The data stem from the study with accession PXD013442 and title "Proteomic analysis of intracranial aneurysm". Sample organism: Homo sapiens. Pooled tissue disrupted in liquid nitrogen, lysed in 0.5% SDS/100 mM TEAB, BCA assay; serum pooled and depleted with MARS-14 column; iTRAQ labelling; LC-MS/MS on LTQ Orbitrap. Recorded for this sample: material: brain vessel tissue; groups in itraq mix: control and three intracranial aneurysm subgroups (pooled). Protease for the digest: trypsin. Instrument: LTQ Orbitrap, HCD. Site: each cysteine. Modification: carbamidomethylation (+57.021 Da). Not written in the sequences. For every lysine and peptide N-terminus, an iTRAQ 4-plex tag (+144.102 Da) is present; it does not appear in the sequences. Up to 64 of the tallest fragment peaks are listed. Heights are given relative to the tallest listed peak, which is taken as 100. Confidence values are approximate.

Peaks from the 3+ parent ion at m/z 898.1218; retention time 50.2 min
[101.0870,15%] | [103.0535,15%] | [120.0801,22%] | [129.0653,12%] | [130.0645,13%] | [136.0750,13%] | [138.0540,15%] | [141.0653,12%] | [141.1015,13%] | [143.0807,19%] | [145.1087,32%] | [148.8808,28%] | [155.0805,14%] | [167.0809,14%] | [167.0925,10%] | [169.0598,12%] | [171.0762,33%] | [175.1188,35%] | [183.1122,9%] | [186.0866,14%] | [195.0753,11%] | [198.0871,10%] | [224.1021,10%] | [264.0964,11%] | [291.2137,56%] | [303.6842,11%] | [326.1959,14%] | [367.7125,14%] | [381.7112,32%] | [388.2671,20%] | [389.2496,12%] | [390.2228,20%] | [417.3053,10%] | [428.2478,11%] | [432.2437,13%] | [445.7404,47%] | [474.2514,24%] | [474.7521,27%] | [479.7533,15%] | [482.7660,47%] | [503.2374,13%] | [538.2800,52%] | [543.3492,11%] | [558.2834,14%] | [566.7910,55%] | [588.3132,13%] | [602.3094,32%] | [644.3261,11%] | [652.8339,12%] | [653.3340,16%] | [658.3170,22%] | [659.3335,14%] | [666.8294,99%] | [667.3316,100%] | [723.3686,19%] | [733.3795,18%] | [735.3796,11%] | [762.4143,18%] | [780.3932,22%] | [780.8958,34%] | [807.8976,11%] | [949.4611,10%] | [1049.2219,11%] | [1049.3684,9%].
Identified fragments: 175.1188 y1, 389.2496 y3, 733.3795 y6, 949.4611 y8, 780.8958 y14^2+, 417.3053 b1, 762.4143 b4, 381.7112 b4^2+, 445.7404 b5^2+, 474.2514 b6^2+, 538.2800 b7^2+, 566.7910 b8^2+, 602.3094 b9^2+, 666.8294 b10^2+, 723.3686 b11^2+, 780.3932 b12^2+, 558.2834 b8-NH3^2+, 658.3170 b10-NH3^2+, 145.1087 intact tag, 474.7521 b6^2+ M+1, 667.3316 b10^2+ M+1
Plausible peptides:
* KGCQQGQGAEINAISENTETLR - 0.99
Chemical formula: C104[13C]6H186N34[15N]2O40S
Precursor error: -2.0 ppm
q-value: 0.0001
Source protein: Thrombospondin-2 (THBS2, P35442)
Protein's organism: Homo sapiens
Observed mass: 2691.344 Da